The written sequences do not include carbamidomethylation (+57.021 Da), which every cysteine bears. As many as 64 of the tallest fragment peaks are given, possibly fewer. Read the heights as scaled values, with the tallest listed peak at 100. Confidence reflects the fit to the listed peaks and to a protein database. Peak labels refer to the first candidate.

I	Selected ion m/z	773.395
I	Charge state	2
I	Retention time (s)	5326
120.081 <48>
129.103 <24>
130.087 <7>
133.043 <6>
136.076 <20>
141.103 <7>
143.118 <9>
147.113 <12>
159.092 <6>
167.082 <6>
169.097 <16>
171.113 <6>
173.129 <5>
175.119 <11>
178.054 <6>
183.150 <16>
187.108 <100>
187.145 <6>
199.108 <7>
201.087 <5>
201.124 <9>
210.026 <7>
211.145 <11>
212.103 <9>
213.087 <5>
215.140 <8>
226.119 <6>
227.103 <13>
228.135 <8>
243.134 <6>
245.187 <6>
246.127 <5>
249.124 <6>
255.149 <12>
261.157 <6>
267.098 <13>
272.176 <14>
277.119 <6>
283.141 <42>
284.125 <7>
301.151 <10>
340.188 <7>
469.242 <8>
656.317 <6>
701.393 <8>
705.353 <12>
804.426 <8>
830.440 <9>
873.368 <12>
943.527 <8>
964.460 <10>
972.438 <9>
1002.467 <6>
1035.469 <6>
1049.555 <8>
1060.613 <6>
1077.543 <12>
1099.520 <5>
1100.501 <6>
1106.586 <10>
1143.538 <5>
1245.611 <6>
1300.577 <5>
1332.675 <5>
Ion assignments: 187.108 is y2 +PA, 301.151 is y3 +N, 469.242 is y5 +PA, 705.353 is b6, 804.426 is b7 +V, 964.460 is b8 +C, 1077.543 is b9 +L, 169.097 is y2-18, 283.141 is y3-18, 284.125 is y3-17, 133.043 is C(cam) immonium, 136.076 is Y immonium
Ranking:
1. KYEGNLVCLPANPA - 90%
Calculated mass: 1544.7657 Da
Explained intensity: 35%
Cleavage: one end was not made by the enzyme
Order not shown by the fragments: K1-L6, P10-A11, P13-A14

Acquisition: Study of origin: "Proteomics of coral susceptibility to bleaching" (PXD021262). Sample details: organism: Montipora capitata; material: coral tissue and skeletal matrix. enzyme=trypsin. Fragmentation: HCD; instrument: Q Exactive.